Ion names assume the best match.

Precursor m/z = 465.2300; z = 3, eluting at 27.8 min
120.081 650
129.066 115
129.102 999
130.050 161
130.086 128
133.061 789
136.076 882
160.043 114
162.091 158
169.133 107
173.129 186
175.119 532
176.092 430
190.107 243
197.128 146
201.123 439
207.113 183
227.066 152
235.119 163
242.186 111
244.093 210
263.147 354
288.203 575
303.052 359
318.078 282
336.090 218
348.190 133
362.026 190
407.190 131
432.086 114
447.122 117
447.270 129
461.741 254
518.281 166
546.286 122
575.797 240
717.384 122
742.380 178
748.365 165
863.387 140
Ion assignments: Y immonium at 136.076, y2 at 288.203, y1 at 175.119, y7++ at 461.741, y9++ at 575.797, b2 at 244.093, y6-NH3 at 742.380, y8++ at 518.281, b2-NH3 at 227.066, y4 at 546.286
Peptide call: DQDIYGREELR
Match probability: 0.99
Calculated mass: 1392.6634 Da
Protein's organism: Homo sapiens
Order not shown by the fragments: D1-Q2, Y5-R7

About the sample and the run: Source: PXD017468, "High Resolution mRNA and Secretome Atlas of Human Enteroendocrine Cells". The analysed material came from Homo sapiens. Recorded for this sample: material: organoid conditioned medium; treatment: forskolin; dose: 10 µM; time: 24 h secretion after 5 days differentiation; extract: 10 kDa filtrate, endogenous peptides. Proteolysis: trypsin. Run on Q Exactive HF, fragmented with HCD.